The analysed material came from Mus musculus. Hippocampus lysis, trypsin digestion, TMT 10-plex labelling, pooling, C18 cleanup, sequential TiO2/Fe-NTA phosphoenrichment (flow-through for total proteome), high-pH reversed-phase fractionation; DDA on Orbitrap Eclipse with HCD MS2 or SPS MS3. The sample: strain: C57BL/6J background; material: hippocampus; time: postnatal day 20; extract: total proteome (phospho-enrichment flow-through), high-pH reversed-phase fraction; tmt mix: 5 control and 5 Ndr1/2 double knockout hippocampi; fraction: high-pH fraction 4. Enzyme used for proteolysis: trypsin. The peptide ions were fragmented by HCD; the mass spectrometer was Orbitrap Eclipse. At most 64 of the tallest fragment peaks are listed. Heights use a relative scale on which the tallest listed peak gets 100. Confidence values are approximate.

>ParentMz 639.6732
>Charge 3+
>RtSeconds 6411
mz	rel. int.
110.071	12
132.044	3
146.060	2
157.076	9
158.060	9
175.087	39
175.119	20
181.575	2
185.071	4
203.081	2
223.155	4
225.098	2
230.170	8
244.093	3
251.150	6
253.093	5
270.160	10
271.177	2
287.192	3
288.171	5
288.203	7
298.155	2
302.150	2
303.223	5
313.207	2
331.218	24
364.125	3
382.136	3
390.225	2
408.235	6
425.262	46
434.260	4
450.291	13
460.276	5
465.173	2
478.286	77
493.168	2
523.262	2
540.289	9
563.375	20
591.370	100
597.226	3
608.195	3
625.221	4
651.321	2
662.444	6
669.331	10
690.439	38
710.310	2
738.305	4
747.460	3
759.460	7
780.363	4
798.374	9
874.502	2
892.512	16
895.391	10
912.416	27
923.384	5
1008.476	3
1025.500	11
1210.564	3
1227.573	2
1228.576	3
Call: (tmt)-TFLVW(ox)INEEDHLR, 90%
Calculated monoisotopic mass: 1915.9995 Da
Intensity explained: 79%
Backbone bonds with an ion: 12 of 12
Protein match: Creatine kinase B-type (Ckb, Q04447)
Protein positions: 224-236
Species: Mus musculus
Precursor neutral mass: 1915.998 Da
Fragment ions: 110.071 is H immonium, 175.119 is y1, 223.155 is internal HL-CO, 225.098 is internal DH-CO, 230.170 is tag ion, 244.093 is internal NE, 251.150 is internal HL, 253.093 is internal DH, 271.177 is y2-NH3, 288.203 is y2, 302.150 is internal VW(ox), 303.223 is a1, 331.218 is b1, 364.125 is internal EDH-H2O, 382.136 is internal EDH, 408.235 is y3-NH3, 425.262 is y3, 450.291 is a2, 460.276 is b2-H2O, 478.286 is b2, 523.262 is y4-NH3, 540.289 is y4, 563.375 is a3, 591.370 is b3, 651.321 is y5-H2O, 662.444 is a4, 669.331 is y5, 690.439 is b4, 780.363 is y6-H2O, 798.374 is y6, 874.502 is b5-H2O, 892.512 is b5, 895.391 is y7-NH3, 912.416 is y7, 1008.476 is y8-NH3, 1025.500 is y8, 1227.573 is y9, 1228.576 is y9 13C